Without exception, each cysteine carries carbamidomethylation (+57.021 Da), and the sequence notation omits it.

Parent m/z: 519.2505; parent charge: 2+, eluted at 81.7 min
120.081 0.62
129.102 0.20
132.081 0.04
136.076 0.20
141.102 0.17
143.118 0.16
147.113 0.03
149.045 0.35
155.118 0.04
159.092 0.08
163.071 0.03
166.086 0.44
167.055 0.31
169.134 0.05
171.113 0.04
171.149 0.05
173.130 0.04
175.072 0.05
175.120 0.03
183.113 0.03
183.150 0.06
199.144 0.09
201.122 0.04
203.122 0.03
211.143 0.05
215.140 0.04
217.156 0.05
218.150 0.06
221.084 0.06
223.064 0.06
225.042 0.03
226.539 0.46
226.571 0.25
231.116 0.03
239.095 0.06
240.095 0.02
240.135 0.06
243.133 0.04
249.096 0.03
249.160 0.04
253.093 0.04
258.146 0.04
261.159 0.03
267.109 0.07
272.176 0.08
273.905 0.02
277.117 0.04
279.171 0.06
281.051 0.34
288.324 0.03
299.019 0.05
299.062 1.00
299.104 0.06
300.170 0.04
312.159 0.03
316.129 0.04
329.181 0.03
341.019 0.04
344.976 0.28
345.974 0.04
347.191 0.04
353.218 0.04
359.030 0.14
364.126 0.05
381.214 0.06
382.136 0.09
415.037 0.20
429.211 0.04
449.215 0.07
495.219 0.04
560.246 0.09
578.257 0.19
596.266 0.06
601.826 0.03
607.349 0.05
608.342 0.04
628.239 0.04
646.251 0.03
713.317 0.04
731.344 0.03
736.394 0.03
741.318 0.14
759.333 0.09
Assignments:
mz,ion
120.08,immonium F
136.08,immonium Y
166.09,y1
249.10,b2-H2O
261.16,y2-H2O
267.11,b2
279.17,y2
364.13,b3-H2O
382.14,b3
495.22,b4
578.26,b5-H2O
596.27,b5
741.32,b6-H2O
759.33,b6
Potential peptides:
  EHDLTYLF 99%
PTMs: none
Theoretical neutral mass: 1036.4866 Da
Matched intensity: 25%
Cleavages seen: 6 of 7
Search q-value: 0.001
Precursor neutral mass: 1036.486 Da
Order not shown by the fragments: E1-H2

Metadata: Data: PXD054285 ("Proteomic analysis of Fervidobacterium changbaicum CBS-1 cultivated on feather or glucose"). Organism: Fervidobacterium changbaicum. Sample details: strain: CBS-1; genome: CP026721. The sample was digested using trypsin. The measurements were made on Orbitrap Exploris 480.